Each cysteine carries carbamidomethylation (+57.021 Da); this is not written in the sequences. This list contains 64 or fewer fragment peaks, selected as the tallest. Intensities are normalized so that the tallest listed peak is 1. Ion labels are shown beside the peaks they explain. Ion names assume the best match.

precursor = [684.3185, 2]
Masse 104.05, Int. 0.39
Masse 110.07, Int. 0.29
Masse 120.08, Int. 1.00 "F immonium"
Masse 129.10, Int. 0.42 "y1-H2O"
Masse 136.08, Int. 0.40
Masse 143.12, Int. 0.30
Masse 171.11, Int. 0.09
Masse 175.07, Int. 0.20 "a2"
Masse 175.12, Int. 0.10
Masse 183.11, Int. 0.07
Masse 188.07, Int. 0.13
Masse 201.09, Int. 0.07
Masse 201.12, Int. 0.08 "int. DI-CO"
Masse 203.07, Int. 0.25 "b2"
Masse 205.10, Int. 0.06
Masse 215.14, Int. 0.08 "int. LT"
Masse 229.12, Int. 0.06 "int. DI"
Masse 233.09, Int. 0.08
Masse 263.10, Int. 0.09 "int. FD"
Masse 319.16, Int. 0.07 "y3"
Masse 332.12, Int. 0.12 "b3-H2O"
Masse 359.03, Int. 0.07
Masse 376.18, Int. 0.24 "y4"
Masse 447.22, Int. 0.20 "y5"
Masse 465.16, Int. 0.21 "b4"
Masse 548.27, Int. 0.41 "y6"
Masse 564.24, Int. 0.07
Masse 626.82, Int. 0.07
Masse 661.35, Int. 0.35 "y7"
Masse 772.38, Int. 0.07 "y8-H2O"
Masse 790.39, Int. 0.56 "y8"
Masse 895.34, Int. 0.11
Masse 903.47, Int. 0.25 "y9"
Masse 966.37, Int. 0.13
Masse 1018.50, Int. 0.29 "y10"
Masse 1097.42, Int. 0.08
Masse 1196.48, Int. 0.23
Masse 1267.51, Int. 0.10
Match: DSFDIELTAGGDK
Estimated confidence: 99%
Modifications: none; Formula: C58H90N14O24; Calculated mass: 1366.6252 Da; Mass error: -2.0 ppm; Organism: Streptococcus mutans; Precursor neutral mass: 1366.622 Da; Residues whose order the peaks leave open: D1-S2, G11-K13

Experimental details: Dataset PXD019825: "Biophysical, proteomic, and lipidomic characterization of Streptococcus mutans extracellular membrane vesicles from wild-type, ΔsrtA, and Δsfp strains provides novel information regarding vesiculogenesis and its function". Taxonomy: Streptococcus mutans serotype C. Experimental condition: material: cytoplasmic membrane; medium: Terleckyj defined medium; genotype: srtA deletion. Protease for the digest: trypsin. Data acquired on Q Exactive HF.